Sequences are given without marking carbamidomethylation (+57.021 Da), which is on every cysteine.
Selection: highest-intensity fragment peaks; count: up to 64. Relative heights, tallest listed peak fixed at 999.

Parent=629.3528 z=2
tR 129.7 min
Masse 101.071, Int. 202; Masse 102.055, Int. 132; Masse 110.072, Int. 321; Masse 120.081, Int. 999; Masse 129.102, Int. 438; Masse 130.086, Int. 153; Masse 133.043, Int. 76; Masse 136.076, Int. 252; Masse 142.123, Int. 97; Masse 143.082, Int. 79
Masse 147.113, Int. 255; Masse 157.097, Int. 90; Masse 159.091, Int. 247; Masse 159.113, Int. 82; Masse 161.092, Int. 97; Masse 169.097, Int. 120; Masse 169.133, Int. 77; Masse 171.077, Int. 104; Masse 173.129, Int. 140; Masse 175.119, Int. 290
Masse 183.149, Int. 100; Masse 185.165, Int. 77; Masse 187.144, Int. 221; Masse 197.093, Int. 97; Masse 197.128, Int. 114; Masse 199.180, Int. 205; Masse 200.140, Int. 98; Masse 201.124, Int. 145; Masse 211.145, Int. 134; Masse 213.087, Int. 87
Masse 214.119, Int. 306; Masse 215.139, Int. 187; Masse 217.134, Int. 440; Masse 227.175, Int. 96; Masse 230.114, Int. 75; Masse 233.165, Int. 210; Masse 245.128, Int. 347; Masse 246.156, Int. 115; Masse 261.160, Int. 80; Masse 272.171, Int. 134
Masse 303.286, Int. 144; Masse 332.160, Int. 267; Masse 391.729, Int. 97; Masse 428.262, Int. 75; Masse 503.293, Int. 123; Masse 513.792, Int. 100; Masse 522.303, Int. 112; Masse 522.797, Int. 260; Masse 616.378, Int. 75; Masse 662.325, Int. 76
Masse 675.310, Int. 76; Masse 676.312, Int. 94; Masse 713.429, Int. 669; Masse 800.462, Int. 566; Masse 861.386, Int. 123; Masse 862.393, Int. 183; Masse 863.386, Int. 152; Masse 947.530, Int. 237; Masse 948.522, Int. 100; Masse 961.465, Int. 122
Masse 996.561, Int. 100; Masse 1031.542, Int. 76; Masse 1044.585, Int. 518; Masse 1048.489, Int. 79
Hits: {"VNPFSPLGTGIR": 0.99}
PTMs: none; Elemental formula: C57H92N16O16; Bond coverage: 7 of 11; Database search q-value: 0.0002; Species: Homo sapiens
Assignments: [(120.081, "imm F"), (175.119, "y1"), (197.093, "b2-NH3"), (214.119, "b2"), (332.160, "int(PFS)"), (391.729, "y8-H2O++"), (428.262, "y4-H2O"), (503.293, "y5"), (513.792, "y10-H2O++"), (522.797, "y10++"), (616.378, "y6"), (713.429, "y7"), (800.462, "y8"), (947.530, "y9"), (1044.585, "y10")]

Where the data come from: Species of origin: Homo sapiens. Conditions of this sample: material: brain tissue; clinical group: control. Cleaved with trypsin. Tandem mass spectra were obtained on Q Exactive HF by means of HCD fragmentation.